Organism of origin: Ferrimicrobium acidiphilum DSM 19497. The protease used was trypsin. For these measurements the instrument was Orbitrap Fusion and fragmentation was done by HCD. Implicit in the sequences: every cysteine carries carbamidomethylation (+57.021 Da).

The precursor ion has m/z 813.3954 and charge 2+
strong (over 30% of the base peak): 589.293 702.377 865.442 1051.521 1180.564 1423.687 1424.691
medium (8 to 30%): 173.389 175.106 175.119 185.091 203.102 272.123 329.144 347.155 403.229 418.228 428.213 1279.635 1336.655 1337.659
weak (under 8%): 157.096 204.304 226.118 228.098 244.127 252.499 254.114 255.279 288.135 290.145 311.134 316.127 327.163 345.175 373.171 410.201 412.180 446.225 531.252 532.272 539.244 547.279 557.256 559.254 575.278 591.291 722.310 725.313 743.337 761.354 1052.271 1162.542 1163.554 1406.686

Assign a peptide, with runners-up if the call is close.
TTSGVEWYLGEIDR
P(correct): 0.99

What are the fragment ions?
y1 (175.119), y2 (290.145), y3 (403.229), y4 (532.272), y5 (589.293), y6 (702.377), y7 (865.442), y8 (1051.521), y9 (1180.564), y10 (1279.635), y12 (1423.687), b2 (203.102), b4 (347.155), b5 (446.225), b7 (761.354), b12 (1336.655), y9-H2O (1162.542), y9-NH3 (1163.554), b2-H2O (185.091), b3-H2O (272.123), b4-H2O (329.144), b5-H2O (428.213), b6-H2O (557.256), b7-H2O (743.337), a2 (175.106), a5 (418.228), internal GV (157.096), internal SGV-H2O (226.118), internal SGV (244.127), internal EW-CO (288.135), internal EW (316.127), internal TSGV (345.175), internal SGVE (373.171), b12 M+1 (1337.659), y12 M+1 (1424.691)

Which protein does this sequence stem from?
4-(Hydroxymethyl)benzenesulfonate dehydrogenase TsaD1 (tsaD1, A0A0D8FVS9), residues 128 to 141.

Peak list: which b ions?
b2, b4, b5, b7 and b12.

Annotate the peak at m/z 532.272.
The m/z 532.272 peak is y4, meaning the last 4 residues (EIDR), charge 1+.

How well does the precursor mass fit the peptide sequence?
Using the theoretical m/z of 813.3939, one obtains an error of +1.8 ppm.